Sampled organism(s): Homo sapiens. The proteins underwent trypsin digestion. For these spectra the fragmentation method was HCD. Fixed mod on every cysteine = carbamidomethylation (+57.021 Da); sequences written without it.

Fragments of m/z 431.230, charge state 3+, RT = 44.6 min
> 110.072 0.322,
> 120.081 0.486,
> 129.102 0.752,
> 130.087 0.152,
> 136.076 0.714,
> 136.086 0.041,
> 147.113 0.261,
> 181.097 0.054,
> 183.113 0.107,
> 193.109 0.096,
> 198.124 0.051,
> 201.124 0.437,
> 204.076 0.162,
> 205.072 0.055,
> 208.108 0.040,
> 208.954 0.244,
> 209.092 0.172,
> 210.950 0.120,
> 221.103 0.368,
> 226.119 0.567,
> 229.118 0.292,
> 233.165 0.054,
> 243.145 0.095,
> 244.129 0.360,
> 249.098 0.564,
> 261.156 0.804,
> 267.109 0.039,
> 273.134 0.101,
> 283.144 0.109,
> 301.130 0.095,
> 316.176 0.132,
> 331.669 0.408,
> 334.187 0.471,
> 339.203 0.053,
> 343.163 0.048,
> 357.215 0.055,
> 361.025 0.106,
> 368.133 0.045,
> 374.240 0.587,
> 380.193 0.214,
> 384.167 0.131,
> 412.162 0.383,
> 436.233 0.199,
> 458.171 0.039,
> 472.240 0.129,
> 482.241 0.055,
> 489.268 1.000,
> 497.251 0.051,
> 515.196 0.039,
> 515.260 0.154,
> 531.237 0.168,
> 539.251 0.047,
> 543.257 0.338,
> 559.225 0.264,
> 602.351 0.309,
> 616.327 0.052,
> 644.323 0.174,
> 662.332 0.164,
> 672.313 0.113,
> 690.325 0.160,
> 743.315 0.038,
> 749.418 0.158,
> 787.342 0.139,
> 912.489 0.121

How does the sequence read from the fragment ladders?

At charge 3+, a precursor m/z of 431.230 gives a neutral mass of 1290.668 Da.

From the C-terminus, the y series, with water plus one proton (19.018) as its origin:
y1 147.113: +128.095 = K
y2 261.156: +114.043 = N
y3 374.240: +113.084 = L/I
y4 489.268: +115.028 = D
y5 602.351: +113.083 = L/I
y6 749.418: +147.067 = F
y7 912.489: +163.071 = Y
Difference between MH+ and the last y ion: 379.19 = a gap (residues unknown)

From a start of one proton (1.007), the b ions read from the N-terminal end:
b(n) 380.193: +379.186 = a gap (residues unknown)
b(n) 543.257: +163.064 = Y
b(n) 690.325: +147.068 = F

These singly charged ions give only part of the sequence: [379.186 Da]YFLDLNK. L = Leu or Ile.

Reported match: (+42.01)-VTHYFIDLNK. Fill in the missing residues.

Gap 379.186 -> (+42.01)-VTH (379.186)
The whole peptide comes to 1290.661 Da, against 1290.668 measured.

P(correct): 0.99
Fragment annotation:
147.11 y1
261.16 y2
374.24 y3
489.27 y4
602.35 y5
749.42 y6
912.49 y7
380.19 b3
543.26 b4
690.33 b5
129.10 y1-18
130.09 y1-17
243.15 y2-18
244.13 y2-17
357.22 y3-17
472.24 y4-17
672.31 b5-18
515.26 a4
662.33 a5
201.12 internal ID-28
229.12 internal ID
273.13 internal HY-28
301.13 internal HY
343.16 internal DLN
539.25 internal YFID
110.07 immonium H
120.08 immonium F
136.08 immonium Y